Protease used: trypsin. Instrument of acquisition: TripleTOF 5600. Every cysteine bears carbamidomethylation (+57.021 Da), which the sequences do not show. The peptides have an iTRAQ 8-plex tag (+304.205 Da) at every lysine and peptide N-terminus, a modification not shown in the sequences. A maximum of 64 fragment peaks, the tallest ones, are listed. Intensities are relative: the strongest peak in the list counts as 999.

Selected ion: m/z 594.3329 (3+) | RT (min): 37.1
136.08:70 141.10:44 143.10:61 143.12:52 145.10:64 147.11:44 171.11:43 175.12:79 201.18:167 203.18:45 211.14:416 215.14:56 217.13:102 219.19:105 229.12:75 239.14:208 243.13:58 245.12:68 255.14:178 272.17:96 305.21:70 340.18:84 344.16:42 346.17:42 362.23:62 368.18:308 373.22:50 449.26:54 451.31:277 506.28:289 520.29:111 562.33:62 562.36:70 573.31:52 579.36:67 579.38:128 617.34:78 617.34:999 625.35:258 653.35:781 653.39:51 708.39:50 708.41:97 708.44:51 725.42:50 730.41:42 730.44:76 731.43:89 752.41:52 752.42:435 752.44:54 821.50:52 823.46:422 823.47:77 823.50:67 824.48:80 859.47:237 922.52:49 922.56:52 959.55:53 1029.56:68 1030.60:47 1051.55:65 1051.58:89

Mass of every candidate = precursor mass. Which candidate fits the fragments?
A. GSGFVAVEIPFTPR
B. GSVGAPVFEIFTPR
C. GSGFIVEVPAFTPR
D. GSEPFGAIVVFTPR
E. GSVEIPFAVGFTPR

Selected: A, GSGFVAVEIPFTPR. Counting the matched b and y ions gives 16 for A, 7 for B, 8 for C, 6 for D and 7 for E.

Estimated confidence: 99%
Peak assignments: 143.12 is int. VA-CO, 171.11 is int. VA, 175.12 is y1, 211.14 is int. IP, 215.14 is int. EI-CO, 229.12 is int. VE, 243.13 is int. EI, 255.14 is y2-NH3, 272.17 is y2, 340.18 is int. EIP, 362.23 is b1, 373.22 is y3, 449.26 is b2, 506.28 is b3, 520.29 is y4, 617.34 is y5, 653.35 is b4, 730.44 is y6, 752.42 is b5, 823.46 is b6, 859.47 is y7, 922.52 is b7, 1029.56 is y9, 1051.58 is b8